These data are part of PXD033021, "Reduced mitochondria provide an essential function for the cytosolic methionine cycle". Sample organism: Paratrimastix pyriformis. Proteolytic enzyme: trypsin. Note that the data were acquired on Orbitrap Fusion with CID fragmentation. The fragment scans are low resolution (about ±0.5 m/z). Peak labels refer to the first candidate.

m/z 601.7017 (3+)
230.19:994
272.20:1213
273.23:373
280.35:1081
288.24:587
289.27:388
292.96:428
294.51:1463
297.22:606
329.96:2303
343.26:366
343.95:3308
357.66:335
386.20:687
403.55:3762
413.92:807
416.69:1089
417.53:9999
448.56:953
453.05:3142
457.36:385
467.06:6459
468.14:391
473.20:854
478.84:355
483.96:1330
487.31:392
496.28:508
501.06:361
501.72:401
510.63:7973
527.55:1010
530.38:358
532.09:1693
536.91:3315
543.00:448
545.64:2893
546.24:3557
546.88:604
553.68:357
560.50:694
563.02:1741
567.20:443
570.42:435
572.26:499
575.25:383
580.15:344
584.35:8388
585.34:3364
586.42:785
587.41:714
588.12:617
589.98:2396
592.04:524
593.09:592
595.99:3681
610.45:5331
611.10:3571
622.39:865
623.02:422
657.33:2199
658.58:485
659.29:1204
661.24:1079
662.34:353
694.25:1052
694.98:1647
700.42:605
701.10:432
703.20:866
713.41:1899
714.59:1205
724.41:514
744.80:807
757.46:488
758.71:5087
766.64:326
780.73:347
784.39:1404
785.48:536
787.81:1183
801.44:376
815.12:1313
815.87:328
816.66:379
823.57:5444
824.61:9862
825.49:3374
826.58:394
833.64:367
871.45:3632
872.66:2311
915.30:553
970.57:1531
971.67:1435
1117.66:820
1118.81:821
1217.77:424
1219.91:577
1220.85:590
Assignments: 288.24 -> y2+ | 487.31 -> y4+ | 584.35 -> y5+ | 713.41 -> y6+ | 784.39 -> y7+ | 871.45 -> y8+ | 970.57 -> y9+ | 1117.66 -> y10+ | 294.51 -> b1++ | 343.95 -> b2++ | 833.64 -> b3+ | 417.53 -> b3++ | 467.06 -> b4++ | 510.63 -> b5++ | 546.24 -> b6++ | 1219.91 -> b7+ | 610.45 -> b7++ | 659.29 -> b8++ | 694.25 -> b9++ | 758.71 -> b10++ | 815.12 -> b11++ | 536.91 -> b6-H2O++ | 658.58 -> a2+ | 595.99 -> parent-H2O+++ | 585.34 -> y5+ M+1 | 785.48 -> y7+ M+1
Peptide call: [TMT6plex]-K[TMT6plex]VFVSAEPAQIR [near certain, 99%]
Monoisotopic mass: 1802.0820 Da
Matched intensity: 48%
Bond coverage: 11 of 11
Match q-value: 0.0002
Protein match: Alpha-actinin A (PAPYR_10900, A0ABQ8U4V7)
Protein positions: 85-96
Organism: Paratrimastix pyriformis
Stretches of unproven order: none